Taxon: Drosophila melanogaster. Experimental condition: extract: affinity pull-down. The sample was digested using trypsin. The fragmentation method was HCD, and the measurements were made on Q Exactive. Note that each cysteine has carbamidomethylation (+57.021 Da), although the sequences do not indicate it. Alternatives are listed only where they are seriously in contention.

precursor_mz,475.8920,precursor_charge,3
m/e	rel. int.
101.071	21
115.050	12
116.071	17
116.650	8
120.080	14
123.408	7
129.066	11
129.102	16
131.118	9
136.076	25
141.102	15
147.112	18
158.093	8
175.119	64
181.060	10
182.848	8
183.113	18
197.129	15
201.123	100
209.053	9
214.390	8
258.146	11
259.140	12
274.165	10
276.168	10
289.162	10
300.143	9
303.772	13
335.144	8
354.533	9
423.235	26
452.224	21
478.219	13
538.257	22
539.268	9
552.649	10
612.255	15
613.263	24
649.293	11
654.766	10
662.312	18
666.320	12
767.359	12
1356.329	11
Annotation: 175.12: y1 | 276.17: y2 | 423.24: y3 | 538.26: y4 | 666.32: y5 | 767.36: y6 | 478.22: y8++ | 158.09: y1-NH3 | 259.14: y2-NH3 | 649.29: y5-NH3 | 201.12: a2 | 258.15: a3 | 115.05: GG internal | 101.07: imm. Q | 120.08: imm. F
Likeliest peptide: DLGGQSTTQDFTR
Estimated probability: 99%
Theoretical neutral mass: 1424.6532 Da | Precursor error: +0.7 ppm | Share of listed intensity explained: 48% | Cleavages seen: 7 of 12 | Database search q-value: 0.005 | Species: Drosophila melanogaster | Neutral mass: 1424.654 Da | Order taken from the database: D1-Q5, S6-T7